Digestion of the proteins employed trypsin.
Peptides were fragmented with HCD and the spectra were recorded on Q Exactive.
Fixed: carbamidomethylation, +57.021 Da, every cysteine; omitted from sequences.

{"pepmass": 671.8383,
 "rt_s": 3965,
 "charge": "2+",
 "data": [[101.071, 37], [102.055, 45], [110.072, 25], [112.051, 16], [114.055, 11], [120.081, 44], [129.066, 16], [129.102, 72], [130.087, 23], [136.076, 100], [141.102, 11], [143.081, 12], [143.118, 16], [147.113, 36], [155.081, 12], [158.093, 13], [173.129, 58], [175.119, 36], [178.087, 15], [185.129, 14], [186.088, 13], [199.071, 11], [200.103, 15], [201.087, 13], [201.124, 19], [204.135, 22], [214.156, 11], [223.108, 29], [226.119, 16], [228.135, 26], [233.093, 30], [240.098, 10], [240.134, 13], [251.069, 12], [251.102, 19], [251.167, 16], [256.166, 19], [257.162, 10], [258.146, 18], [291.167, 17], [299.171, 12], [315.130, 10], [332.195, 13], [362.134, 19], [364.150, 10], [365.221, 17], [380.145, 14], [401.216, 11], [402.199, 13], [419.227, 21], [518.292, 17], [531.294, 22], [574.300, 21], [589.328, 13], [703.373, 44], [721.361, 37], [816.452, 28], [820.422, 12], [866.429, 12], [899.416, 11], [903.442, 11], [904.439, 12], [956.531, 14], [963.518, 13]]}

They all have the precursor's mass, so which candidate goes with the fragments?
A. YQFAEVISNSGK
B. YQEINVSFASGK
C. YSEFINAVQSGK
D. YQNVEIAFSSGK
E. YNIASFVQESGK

Candidate C. Matched ions (b and y): 3 for A, 3 for B, 11 for C, 3 for D and 3 for E.

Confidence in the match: 0.99
Fragment annotation: 136.08 = Imm-Y | 129.10 = y1-H2O | 102.06 = Imm-E | 703.37 = y7 | 120.08 = Imm-F | 101.07 = Imm-Q | 147.11 = y1 | 233.09 = b2-H2O | 223.11 = a2 | 816.45 = y8 | 130.09 = y1-NH3 | 204.14 = y2 | 419.23 = y4 | 251.10 = b2 | 362.13 = b3-H2O | 518.29 = y5 | 291.17 = y3 | 380.15 = b3 | 402.20 = y4-NH3 | 963.52 = y9 | 589.33 = y6 | 299.17 = internal INA | 401.22 = y4-H2O | 364.15 = internal SEF